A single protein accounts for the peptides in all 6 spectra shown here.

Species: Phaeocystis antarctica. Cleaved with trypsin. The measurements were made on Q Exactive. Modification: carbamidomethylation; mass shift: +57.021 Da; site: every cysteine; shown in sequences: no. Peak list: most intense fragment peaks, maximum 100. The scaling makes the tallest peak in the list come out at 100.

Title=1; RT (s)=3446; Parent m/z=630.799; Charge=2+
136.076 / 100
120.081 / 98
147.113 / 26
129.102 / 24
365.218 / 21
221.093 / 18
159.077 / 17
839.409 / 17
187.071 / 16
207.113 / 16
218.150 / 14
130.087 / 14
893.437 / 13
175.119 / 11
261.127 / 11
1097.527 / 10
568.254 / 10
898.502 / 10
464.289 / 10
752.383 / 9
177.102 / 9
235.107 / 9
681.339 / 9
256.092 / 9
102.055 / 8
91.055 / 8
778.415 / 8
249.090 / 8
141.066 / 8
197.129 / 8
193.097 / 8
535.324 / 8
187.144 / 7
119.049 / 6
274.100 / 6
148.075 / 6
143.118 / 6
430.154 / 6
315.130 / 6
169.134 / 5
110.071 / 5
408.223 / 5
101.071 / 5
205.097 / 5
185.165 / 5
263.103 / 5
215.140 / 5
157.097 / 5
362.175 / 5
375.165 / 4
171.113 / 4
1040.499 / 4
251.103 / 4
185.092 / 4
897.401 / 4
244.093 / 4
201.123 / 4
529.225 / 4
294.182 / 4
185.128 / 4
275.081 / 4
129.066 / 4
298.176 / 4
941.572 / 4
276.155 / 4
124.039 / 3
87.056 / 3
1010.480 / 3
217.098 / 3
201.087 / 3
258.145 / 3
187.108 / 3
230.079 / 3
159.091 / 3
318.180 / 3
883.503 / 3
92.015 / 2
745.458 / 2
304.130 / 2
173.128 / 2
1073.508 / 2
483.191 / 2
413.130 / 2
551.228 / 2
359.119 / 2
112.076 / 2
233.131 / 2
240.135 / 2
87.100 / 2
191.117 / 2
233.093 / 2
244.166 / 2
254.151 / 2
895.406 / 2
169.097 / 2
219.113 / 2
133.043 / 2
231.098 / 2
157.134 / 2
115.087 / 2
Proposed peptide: YGFDNEAVFAK (very strong)
Annotated peaks: {"y_1": 147.113, "y_2": 218.150, "y_3": 365.218, "y_4": 464.289, "y_5": 535.324, "y_7": 778.415, "y_8": 893.437, "y_9": 1040.499, "y_10": 1097.527, "b_2": 221.093, "b_4": 483.191, "y_1-H2O": 129.102, "y_1-NH3": 130.087, "y_2-NH3": 201.123, "a_2": 193.097, "internal-AV-CO": 143.118, "internal-AV": 171.113, "internal-GF-CO": 177.102, "internal-FA-CO": 191.117, "internal-EA": 201.087, "internal-GF": 205.097, "internal-FA": 219.113, "internal-DN": 230.079, "internal-FD-CO": 235.107, "internal-NE": 244.093, "internal-FD": 263.103, "internal-NEA": 315.130, "internal-AVF": 318.180, "internal-DNE": 359.119, "internal-DNEA": 430.154, "Imm-N": 87.056, "Imm-E": 102.055, "Imm-F": 120.081, "Imm-Y": 136.076}

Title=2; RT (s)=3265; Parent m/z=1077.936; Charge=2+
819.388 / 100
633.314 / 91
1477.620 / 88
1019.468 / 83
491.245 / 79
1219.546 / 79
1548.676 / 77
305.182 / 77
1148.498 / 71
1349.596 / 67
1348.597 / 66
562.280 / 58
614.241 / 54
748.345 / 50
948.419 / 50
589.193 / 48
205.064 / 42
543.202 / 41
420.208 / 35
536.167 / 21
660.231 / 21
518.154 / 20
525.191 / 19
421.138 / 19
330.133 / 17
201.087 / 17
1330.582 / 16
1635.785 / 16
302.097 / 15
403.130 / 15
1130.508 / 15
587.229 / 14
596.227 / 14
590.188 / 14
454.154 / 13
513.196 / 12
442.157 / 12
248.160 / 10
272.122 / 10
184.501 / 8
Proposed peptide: M[Oxidation]GTDDAAEEAEAEADAAADGTK (very strong)
Annotated peaks: {"y_2": 248.160, "y_3": 305.182, "y_4": 420.208, "y_5": 491.245, "y_6": 562.280, "y_7": 633.314, "y_8": 748.345, "y_9": 819.388, "y_10": 948.419, "y_11": 1019.468, "y_12": 1148.498, "y_13": 1219.546, "y_14": 1348.597, "y_15": 1477.620, "y_16": 1548.676, "b_2": 205.064, "b_4": 421.138, "b_5": 536.167, "y_12-H2O": 1130.508, "y_14-H2O": 1330.582, "b_4-H2O": 403.130, "b_5-H2O": 518.154, "b_6-CH4SO": 543.202, "b_6-H2O": 589.193, "b_7-CH4SO": 614.241, "b_7-H2O": 660.231, "internal-AE": 201.087, "internal-AAE": 272.122, "internal-DDA": 302.097, "y_14 iso1": 1349.596}

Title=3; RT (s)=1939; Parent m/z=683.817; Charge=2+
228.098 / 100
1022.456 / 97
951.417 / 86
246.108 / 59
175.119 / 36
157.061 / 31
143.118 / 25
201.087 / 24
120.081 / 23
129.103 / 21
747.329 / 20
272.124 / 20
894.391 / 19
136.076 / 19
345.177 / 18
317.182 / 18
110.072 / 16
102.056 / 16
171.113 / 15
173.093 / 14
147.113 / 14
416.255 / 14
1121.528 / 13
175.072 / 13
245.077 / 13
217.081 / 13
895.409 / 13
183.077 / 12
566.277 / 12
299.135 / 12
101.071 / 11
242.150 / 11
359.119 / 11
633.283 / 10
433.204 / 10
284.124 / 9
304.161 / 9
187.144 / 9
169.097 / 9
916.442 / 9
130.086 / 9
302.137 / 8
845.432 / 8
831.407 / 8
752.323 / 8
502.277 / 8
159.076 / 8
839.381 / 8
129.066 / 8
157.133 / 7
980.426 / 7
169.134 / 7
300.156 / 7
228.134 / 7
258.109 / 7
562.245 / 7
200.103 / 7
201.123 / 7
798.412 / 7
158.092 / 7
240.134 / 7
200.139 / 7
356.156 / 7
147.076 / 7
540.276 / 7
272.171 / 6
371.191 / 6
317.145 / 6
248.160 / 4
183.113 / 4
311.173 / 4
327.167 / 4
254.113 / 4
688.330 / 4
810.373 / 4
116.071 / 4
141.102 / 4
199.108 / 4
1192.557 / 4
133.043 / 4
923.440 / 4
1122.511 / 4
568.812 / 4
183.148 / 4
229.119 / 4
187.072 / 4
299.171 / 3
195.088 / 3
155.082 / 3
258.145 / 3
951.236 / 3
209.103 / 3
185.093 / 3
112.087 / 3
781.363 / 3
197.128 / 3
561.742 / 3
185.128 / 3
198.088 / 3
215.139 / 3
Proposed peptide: SSAVAGFNAEEER (very strong)
Annotated peaks: {"y_1": 175.119, "y_2": 304.161, "y_3": 433.204, "y_4": 562.245, "y_5": 633.283, "y_6": 747.329, "y_7": 894.391, "y_8": 951.417, "y_9": 1022.456, "y_10": 1121.528, "y_11": 1192.557, "b_2": 175.072, "b_3": 246.108, "b_4": 345.177, "y_1-NH3": 158.092, "b_2-H2O": 157.061, "b_3-H2O": 228.098, "b_4-H2O": 327.167, "a_2": 147.076, "a_4": 317.182, "internal-AG-CO": 101.071, "internal-AG": 129.066, "internal-AV-CO": 143.118, "internal-SA": 159.076, "internal-AV": 171.113, "internal-AE-CO": 173.093, "internal-AE-H2O": 183.077, "internal-AE": 201.087, "internal-VAG": 228.134, "internal-SAV-H2O": 240.134, "internal-AVA": 242.150, "internal-SAV": 258.145, "internal-AVAG": 299.171, "Imm-E": 102.056, "Imm-R-NH3": 112.087, "Imm-F": 120.081}

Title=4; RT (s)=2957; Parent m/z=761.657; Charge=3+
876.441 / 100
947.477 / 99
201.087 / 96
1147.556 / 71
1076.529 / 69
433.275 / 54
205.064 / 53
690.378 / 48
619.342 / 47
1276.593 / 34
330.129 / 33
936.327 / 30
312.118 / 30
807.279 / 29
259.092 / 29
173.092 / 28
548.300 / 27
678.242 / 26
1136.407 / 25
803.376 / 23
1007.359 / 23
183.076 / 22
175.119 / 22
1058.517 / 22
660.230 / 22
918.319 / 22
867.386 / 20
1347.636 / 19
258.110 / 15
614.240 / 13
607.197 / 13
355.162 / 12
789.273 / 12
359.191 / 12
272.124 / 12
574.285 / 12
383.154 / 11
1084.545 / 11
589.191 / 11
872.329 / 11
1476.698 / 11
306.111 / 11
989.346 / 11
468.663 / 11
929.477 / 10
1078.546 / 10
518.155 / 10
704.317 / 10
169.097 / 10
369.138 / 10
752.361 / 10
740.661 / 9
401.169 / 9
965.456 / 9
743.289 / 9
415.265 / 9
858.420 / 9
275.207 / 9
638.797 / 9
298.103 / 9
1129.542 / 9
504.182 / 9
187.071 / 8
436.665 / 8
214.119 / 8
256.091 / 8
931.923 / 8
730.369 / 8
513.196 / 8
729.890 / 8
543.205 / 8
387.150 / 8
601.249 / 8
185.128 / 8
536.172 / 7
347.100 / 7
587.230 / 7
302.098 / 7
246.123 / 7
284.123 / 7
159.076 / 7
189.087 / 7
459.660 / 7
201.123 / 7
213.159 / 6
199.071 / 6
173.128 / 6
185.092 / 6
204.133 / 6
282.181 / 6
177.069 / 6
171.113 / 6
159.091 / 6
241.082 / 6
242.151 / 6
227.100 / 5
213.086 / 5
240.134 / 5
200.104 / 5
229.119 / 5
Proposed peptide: M[Oxidation]GTDDAAEEAEAEADAAADGTKK (very strong)
Annotated peaks: {"y_2": 275.207, "y_4": 433.275, "y_5": 548.300, "y_6": 619.342, "y_7": 690.378, "y_9": 876.441, "y_10": 947.477, "y_11": 1076.529, "y_12": 1147.556, "y_12++": 574.285, "y_13": 1276.593, "y_13++": 638.797, "y_14": 1347.636, "y_15": 1476.698, "y_16++": 803.376, "y_19++": 931.923, "b_2": 205.064, "b_3": 306.111, "b_5": 536.172, "b_6": 607.197, "b_7": 678.242, "b_8": 807.279, "b_9": 936.327, "b_10": 1007.359, "b_11": 1136.407, "y_4-H2O": 415.265, "y_9-H2O": 858.420, "y_10-H2O": 929.477, "y_11-H2O": 1058.517, "y_12-H2O": 1129.542, "b_5-H2O": 518.155, "b_6-CH4SO": 543.205, "b_6-H2O": 589.191, "b_7-CH4SO": 614.240, "b_7-H2O": 660.230, "b_8-H2O": 789.273, "b_9-CH4SO": 872.329, "b_9-H2O": 918.319, "b_10-H2O": 989.346, "a_2": 177.069, "internal-GT": 159.076, "internal-AE-CO": 173.092, "internal-AE-H2O": 183.076, "internal-DA": 187.071, "internal-AE": 201.087, "internal-AAA": 214.119, "internal-EE-H2O": 241.082, "internal-DAA": 258.110, "internal-EE": 259.092, "internal-AAE": 272.124, "internal-DDA": 302.098, "internal-AEE-H2O": 312.118, "internal-AEE": 330.129, "internal-DAAE": 387.150, "internal-AAEE": 401.169}

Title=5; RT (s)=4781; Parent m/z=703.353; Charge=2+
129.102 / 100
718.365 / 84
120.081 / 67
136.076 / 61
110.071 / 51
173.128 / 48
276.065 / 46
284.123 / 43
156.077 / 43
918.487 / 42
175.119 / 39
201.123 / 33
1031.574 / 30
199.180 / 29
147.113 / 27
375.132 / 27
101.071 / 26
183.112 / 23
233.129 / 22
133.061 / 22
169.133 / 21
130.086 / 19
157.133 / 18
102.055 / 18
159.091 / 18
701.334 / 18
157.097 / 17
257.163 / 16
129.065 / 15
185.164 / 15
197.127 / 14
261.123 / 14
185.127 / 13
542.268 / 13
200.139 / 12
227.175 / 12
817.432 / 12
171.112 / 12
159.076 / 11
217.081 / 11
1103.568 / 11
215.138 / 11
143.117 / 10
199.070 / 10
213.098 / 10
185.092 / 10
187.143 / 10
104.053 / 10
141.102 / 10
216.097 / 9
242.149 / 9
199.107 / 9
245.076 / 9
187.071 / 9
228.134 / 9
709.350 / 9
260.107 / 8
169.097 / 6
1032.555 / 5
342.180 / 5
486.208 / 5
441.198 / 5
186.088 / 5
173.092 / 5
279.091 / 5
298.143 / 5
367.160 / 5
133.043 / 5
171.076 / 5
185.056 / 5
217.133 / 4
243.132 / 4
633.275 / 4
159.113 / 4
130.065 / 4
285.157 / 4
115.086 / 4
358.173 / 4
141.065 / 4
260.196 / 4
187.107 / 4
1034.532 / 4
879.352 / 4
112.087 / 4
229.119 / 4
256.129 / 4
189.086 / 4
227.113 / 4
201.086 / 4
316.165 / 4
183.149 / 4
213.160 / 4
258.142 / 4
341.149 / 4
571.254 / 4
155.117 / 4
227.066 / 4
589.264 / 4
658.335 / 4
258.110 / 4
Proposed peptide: DCVITVPPYWR (very strong)
Annotated peaks: {"y_1": 175.119, "y_5": 718.365, "y_6": 817.432, "y_7": 918.487, "y_8": 1031.574, "b_2": 276.065, "b_3": 375.132, "b_5": 589.264, "y_5-NH3": 701.334, "b_5-H2O": 571.254, "internal-PPY": 358.173, "Imm-R-NH3": 112.087, "Imm-C(cam)": 133.043, "Imm-Y": 136.076, "Imm-W": 159.091}

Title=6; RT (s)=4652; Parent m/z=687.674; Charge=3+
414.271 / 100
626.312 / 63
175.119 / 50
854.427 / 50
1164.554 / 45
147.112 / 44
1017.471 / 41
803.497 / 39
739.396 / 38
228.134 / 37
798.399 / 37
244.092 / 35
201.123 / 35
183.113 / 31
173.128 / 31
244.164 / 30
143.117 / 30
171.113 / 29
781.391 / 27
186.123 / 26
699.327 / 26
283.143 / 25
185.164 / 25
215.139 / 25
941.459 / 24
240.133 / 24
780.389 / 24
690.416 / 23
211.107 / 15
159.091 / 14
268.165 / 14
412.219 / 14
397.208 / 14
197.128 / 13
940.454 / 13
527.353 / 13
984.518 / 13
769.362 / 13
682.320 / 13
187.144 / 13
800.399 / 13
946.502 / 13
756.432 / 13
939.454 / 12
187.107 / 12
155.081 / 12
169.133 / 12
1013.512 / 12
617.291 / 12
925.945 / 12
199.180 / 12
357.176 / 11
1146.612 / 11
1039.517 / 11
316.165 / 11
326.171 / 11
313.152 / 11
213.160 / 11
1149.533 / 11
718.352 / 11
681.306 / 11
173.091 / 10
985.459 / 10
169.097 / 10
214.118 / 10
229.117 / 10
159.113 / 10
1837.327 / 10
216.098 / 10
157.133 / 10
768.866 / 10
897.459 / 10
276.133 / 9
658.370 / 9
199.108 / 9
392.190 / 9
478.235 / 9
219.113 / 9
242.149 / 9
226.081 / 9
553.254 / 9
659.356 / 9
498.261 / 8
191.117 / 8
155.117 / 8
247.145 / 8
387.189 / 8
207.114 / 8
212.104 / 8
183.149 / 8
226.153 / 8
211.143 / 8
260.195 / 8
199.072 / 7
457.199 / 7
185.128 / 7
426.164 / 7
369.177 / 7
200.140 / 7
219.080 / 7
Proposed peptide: EKEPTNVVFYDLGATSYK (very strong)
Annotated peaks: {"y_1": 147.112, "y_3": 397.208, "y_3++": 199.108, "y_4": 498.261, "y_6": 626.312, "y_7": 739.396, "y_8": 854.427, "y_9": 1017.471, "y_10": 1164.554, "b_3": 387.189, "b_6": 699.327, "b_7": 798.399, "b_8": 897.459, "b_12++": 718.352, "b_2-H2O": 240.133, "b_3-H2O": 369.177, "b_7-H2O": 780.389, "internal-LGA": 242.149, "internal-PTN": 313.152, "internal-DLGA": 357.176, "internal-PTNV": 412.219, "internal-FYD": 426.164}

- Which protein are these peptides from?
  Uncharacterized protein (PANT1444_LOCUS8815, A0A7S0EL18).

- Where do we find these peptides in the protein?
  SSAVAGFNAEEER (50-62), DCVITVPPYWR (153-163), YGFDNEAVFAK (195-205), EKEPTNVVFYDLGATSYK (206-223), MGTDDAAEEAEAEADAAADGTK (434-455), MGTDDAAEEAEAEADAAADGTKK (434-456).

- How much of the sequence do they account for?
  76 of the 720 residues, or 11%.